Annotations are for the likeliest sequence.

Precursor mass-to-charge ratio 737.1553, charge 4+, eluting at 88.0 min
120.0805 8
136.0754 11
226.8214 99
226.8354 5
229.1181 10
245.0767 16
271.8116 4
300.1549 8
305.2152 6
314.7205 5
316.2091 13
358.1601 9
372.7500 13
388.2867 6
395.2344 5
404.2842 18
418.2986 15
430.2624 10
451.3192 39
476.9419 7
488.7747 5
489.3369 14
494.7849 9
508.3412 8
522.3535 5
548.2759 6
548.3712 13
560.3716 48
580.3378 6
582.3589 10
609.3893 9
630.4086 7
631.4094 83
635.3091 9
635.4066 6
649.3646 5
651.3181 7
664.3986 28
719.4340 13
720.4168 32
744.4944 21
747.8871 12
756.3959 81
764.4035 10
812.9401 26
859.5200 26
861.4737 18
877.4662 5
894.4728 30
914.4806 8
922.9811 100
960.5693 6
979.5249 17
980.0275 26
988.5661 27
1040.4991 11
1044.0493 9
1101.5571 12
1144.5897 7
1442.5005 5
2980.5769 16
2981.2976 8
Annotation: 922.9811 (y17(2+)), 631.4094 (b4), 756.3959 (y14(2+)), 560.3716 (b3), 894.4728 (y16(2+)), 988.5661 (b7), 859.5200 (b6), 980.0275 (y18(2+) isotope), 812.9401 (y15(2+)), 744.4944 (b5), 861.4737 (y8), 979.5249 (y18(2+)), 245.0767 (int. DE), 418.2986 (b1), 489.3369 (b2), 1101.5571 (y20(2+)), 747.8871 (y14-NH3(2+)), 136.0754 (immonium Y), 229.1181 (int. LD), 635.3091 (y6), 358.1601 (int. LDE), 1044.0493 (y19(2+)), 300.1549 (int. ALD), 914.4806 (y17-NH3(2+)), 651.3181 (int. PNRAPD), 1144.5897 (y11), 548.2759 (y5), 960.5693 (a7), 305.2152 (whole tag)
ID: (+304.21)-IAAALDELGYIPNRAPDILSNATSR
Posterior probability: 0.99
Runners-up: -
PTMs: a TMTpro tag on the N-terminus
Formula: C123[13C]7H214N34[15N]2O41
Error: -0.7 ppm
Matched intensity: 60%
Cleavages seen: 15 of 24
Measured neutral mass: 2944.592 Da
Order taken from the database: P12-R14, A15-D17, N21-R25

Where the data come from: The digest was prepared with trypsin. Data acquired on Orbitrap Fusion Lumos.